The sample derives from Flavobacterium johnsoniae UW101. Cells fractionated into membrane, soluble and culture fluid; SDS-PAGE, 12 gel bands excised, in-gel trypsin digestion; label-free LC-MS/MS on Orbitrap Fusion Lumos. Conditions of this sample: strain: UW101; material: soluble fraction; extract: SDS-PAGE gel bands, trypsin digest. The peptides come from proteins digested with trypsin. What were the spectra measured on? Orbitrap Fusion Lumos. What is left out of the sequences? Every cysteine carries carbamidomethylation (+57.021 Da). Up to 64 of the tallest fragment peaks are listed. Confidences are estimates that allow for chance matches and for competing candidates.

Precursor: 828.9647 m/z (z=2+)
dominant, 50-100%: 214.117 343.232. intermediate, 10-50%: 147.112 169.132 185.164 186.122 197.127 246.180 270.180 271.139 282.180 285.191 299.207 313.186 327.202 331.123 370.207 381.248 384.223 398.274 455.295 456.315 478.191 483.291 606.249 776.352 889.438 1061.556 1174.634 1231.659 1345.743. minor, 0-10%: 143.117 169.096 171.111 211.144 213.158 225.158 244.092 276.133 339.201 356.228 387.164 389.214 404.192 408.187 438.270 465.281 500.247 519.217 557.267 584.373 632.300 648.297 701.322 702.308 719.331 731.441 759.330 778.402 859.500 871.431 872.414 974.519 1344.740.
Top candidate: GGVVIGISDQFQIPVK
Chance of being right: 99%
Molecular formula: C76H125N19O22 | Precursor mass error: -5.9 ppm | Share of listed intensity explained: 73% | Bond coverage: 13 of 15 | Protein: Signal recognition particle receptor FtsY (ftsY, A5F9Y8) | Position in protein: 277-292 | Taxon: Flavobacterium johnsoniae | Precursor neutral mass: 1655.915 Da | Residues whose order the peaks leave open: G1-V3
Explained peaks: 147.112 [y1 +K], 246.180 [y2 +V], 343.232 [y3 +P], 456.315 [y4 +I], 584.373 [y5 +Q], 731.441 [y6 +F], 859.500 [y7 +Q], 974.519 [y8 +D], 1061.556 [y9 +S], 1174.634 [y10 +I], 1231.659 [y11 +G], 1344.740 [y12 +I], 214.117 [b3 +GGV], 313.186 [b4 +V], 483.291 [b6 +IG], 465.281 [b6-H2O], 186.122 [a3], 285.191 [a4], 455.295 [a6], 143.117 [int. IG-CO], 169.132 [int. PV-CO], 171.111 [int. IG], 185.164 [int. VI-CO], 197.127 [int. PV], 211.144 [int. IP], 213.158 [int. VI], 244.092 [int. DQ], 270.180 [int. VIG], 276.133 [int. QF], 331.123 [int. SDQ], 339.201 [int. QIP], 389.214 [int. FQI], 404.192 [int. QFQ], 438.270 [int. QIPV], 478.191 [int. SDQF], 519.217 [int. DQFQ], 1345.743 [y12 iso1]